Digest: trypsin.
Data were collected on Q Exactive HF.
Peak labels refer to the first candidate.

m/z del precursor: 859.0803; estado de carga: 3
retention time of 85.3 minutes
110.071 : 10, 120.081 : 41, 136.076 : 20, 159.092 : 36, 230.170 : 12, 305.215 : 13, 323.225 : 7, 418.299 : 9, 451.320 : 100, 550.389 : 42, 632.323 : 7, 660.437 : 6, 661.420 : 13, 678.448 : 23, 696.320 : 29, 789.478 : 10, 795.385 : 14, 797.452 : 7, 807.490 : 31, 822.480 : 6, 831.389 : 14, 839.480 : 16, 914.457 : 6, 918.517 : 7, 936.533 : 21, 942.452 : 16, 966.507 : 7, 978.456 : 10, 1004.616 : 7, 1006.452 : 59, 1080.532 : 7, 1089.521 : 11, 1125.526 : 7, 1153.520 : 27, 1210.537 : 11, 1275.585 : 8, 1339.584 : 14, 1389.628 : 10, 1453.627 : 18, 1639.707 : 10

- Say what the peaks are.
  451.320 → y1
550.389 → y2
678.448 → y3
807.490 → y4
936.533 → y5
696.320 → b3
1006.452 → b5
1153.520 → b6
1210.537 → b7
1339.584 → b8
1453.627 → b9
1639.707 → b10
660.437 → y3-H2O
661.420 → y3-NH3
789.478 → y4-H2O
918.517 → y5-H2O
632.323 → b3-CH4SO
795.385 → b4-CH4SO
942.452 → b5-CH4SO
1089.521 → b6-CH4SO
1275.585 → b8-CH4SO
1389.628 → b9-CH4SO
978.456 → a5
1125.526 → a6
120.081 → immonium F
136.076 → immonium Y
159.092 → immonium W
305.215 → cleaved tag

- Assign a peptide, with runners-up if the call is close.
  (+304.21)-DM(+15.99)EYFFGENWEEQVK(+304.21)
Confidence: very strong, 99%
Close rivals: n/a